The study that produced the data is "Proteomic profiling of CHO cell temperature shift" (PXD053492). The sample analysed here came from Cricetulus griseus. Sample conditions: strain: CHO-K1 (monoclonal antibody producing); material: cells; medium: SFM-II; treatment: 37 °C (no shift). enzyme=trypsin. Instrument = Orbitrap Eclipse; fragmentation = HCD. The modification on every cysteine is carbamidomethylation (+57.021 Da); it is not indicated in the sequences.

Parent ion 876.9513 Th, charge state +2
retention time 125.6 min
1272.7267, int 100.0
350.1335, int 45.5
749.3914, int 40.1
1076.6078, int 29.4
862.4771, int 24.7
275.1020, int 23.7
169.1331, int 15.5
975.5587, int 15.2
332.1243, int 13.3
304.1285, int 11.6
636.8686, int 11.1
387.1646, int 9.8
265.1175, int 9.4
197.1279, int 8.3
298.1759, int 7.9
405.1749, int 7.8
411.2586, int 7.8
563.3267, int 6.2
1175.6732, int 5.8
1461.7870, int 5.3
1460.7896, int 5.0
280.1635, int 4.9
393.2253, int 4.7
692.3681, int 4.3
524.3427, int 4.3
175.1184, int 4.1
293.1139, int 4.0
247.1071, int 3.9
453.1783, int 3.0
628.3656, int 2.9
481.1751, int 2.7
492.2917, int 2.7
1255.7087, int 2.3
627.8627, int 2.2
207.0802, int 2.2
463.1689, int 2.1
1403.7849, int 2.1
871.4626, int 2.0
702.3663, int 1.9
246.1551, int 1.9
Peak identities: 175.1184 is y1 +R | 246.1551 is y2 +A | 393.2253 is y3 +F | 492.2917 is y4 +V | 563.3267 is y5 +A | 692.3681 is y6 +E | 749.3914 is y7 +G | 862.4771 is y8 +I | 975.5587 is y9 +L | 1076.6078 is y10 +T | 1175.6732 is y11 +V | 1272.7267 is y12 +P | 636.8686 is y12^2+ | 1460.7896 is y14 +GM | 293.1139 is b2 +EY | 350.1335 is b3 +G | 481.1751 is b4 +M | 1255.7087 is y12-NH3 | 627.8627 is y12-H2O^2+ | 275.1020 is b2-H2O | 332.1243 is b3-H2O | 265.1175 is a2 | 453.1783 is a4 | 169.1331 is internal PV-CO | 197.1279 is internal PV | 280.1635 is internal PVT-H2O | 298.1759 is internal PVT | 411.2586 is internal PVTL | 524.3427 is internal PVTLI | 628.3656 is y12-H2O^2+ M+1 | 1461.7870 is y14 M+1
Match: EYGMPVTLIGEAVFAR
Probability: 99%
Modifications: none | Precursor mass error: -2.0 ppm | Intensity explained: 91% | Backbone bonds with an ion: 14 of 15 | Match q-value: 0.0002 | Observed mass: 1751.888 Da | Order not fixed by the main ion series: E1-Y2